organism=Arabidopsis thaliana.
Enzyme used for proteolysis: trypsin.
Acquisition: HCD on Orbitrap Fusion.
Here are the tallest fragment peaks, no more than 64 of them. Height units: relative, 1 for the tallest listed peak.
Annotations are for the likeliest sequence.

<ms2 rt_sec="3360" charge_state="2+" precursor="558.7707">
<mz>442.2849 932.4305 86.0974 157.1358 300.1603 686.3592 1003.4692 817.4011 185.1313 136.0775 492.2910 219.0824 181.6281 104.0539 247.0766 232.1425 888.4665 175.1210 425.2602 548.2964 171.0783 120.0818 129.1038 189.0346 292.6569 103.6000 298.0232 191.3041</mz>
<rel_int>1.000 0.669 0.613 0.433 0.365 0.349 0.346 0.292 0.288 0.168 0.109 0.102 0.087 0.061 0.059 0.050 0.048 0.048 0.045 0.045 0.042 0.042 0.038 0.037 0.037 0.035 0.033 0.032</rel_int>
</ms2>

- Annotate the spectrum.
  Imm-L/I (86.0974), Imm-M (104.0539), a(2) (157.1358), y(1) (175.1210), b(2) (185.1313), internal-DM-CO (219.0824), y(2) (232.1425), internal-DM (247.0766), b(3) (300.1603), y(4)-NH3 (425.2602), y(4) (442.2849), y(6) (686.3592), y(7) (817.4011), y(8) (932.4305), y(9) (1003.4692)

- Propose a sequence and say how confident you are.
  LADMEDPIGR
Confidence in the match: very strong

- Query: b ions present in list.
  b2 and b3.